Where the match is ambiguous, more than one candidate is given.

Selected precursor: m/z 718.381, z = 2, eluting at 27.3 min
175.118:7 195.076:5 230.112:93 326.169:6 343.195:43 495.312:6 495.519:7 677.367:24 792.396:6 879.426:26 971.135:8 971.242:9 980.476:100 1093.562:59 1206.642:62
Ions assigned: 175.118 is y1 | 230.112 is b2 | 326.169 is b3-NH3 | 343.195 is b3 | 677.367 is y5 | 792.396 is y6 | 879.426 is y7 | 980.476 is y8 | 1093.562 is y9 | 1206.642 is y10
Sequence: TQLITSDNQLFR
Match confidence: 0.99
Competing matches: none found
Modifications: none
Calculated monoisotopic mass: 1434.7467 Da
Matched intensity: 92%
Cleavages seen: 7 of 11
Source protein: Uncharacterized protein (SS50377_10976, V6LX95)
Location: 388-399
Neutral mass: 1434.747 Da
Residues the ladder does not order: T1-Q2, N8-F11

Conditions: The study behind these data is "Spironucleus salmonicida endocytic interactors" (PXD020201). Organism(s): Spironucleus salmonicida. The proteins were cleaved with trypsin. The instrument in this experiment was Orbitrap Fusion Lumos.